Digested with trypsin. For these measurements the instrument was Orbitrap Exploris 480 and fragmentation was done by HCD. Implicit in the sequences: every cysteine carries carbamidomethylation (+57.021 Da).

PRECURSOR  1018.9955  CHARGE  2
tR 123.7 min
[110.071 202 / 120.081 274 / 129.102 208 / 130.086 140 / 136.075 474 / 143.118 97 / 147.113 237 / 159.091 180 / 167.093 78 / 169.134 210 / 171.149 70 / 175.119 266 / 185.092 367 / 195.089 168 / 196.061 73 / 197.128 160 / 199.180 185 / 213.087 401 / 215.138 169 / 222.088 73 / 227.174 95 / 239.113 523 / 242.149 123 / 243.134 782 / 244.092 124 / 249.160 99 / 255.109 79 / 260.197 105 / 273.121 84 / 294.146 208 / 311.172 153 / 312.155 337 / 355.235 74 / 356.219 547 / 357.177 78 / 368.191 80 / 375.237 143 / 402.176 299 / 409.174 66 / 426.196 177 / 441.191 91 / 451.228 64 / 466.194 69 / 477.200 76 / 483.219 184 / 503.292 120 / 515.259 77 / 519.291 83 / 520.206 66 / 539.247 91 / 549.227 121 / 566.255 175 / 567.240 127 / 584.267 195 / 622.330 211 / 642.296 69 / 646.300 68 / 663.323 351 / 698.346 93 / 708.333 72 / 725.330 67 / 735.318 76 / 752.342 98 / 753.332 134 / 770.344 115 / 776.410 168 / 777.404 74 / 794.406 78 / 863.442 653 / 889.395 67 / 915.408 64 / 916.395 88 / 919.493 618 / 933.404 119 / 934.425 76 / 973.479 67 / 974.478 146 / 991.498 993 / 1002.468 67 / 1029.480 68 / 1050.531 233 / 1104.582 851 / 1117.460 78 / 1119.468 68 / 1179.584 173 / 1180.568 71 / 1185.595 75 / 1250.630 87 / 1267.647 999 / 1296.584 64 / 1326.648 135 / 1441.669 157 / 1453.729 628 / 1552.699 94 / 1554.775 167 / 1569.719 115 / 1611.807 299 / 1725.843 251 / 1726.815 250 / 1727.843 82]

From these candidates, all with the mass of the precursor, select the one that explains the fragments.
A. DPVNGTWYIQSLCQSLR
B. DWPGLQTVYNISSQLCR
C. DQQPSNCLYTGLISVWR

Answer A: DPVNGTWYIQSLCQSLR.

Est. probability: 99%
Fragment ions: 136.075 = imm(Y), 159.091 = imm(W), 169.134 = internal PV-CO, 175.119 = y1, 185.092 = a2, 197.128 = internal PV, 213.087 = b2, 242.149 = internal IQ, 255.109 = internal NGT-H2O, 273.121 = internal NGT, 294.146 = b3-H2O, 311.172 = internal PVN, 312.155 = b3, 368.191 = internal PVNG, 375.237 = y3, 409.174 = b4-NH3, 426.196 = b4, 466.194 = b5-NH3, 483.219 = b5, 503.292 = y4, 566.255 = b6-H2O, 567.240 = b6-NH3, 584.267 = b6, 646.300 = y5-NH3, 663.323 = y5, 752.342 = b7-H2O, 770.344 = b7, 776.410 = y6, 863.442 = y7, 915.408 = b8-H2O, 933.404 = b8, 973.479 = y8-H2O, 974.478 = y8-NH3, 991.498 = y8, 1104.582 = y9, 1250.630 = y10-NH3, 1267.647 = y10, 1453.729 = y11, 1554.775 = y12, 1611.807 = y13, 1725.843 = y14